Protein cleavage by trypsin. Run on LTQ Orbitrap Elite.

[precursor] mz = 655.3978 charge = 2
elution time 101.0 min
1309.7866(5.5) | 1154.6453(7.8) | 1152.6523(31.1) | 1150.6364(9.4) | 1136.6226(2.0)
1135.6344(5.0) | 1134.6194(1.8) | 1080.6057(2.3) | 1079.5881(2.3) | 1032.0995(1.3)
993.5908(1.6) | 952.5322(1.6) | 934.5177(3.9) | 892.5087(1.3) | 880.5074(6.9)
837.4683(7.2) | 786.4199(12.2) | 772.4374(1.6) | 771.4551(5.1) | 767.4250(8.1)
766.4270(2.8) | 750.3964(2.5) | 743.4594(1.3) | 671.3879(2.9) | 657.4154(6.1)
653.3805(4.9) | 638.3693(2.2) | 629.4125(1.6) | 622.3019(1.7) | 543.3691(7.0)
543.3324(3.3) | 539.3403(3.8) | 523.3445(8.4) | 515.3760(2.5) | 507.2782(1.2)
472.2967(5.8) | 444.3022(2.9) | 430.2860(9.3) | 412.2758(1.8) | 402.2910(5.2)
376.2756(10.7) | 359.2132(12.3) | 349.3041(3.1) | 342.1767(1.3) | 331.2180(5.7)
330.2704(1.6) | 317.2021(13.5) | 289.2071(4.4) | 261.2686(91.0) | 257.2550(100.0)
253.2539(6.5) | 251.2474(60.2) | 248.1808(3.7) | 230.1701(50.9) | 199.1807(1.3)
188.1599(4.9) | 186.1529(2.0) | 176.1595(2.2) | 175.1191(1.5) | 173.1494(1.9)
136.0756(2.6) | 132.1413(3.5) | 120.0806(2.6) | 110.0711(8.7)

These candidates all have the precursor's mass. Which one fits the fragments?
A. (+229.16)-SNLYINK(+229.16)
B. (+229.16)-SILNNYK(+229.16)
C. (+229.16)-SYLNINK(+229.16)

B

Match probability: 0.99
Interpreted peaks:
376.2756,y1
539.3403,y2
653.3805,y3
767.4250,y4
880.5074,y5
993.5908,y6
317.2021,b1
430.2860,b2
543.3691,b3
657.4154,b4
771.4551,b5
934.5177,b6
750.3964,y4-NH3
412.2758,b2-H2O
289.2071,a1
402.2910,a2
515.3760,a3
743.4594,a5
1309.7866,parent
136.0756,imm(Y)
230.1701,intact tag
Likely co-fragmented peptide: (+229.16)-EIAQDFK(+229.16)/2 at m/z 654.88, with b2 472.2967, y2 523.3445, b3 543.3324, y3 638.3693, b4 671.3879, y4 766.4270, b5 786.4199, y5 837.4683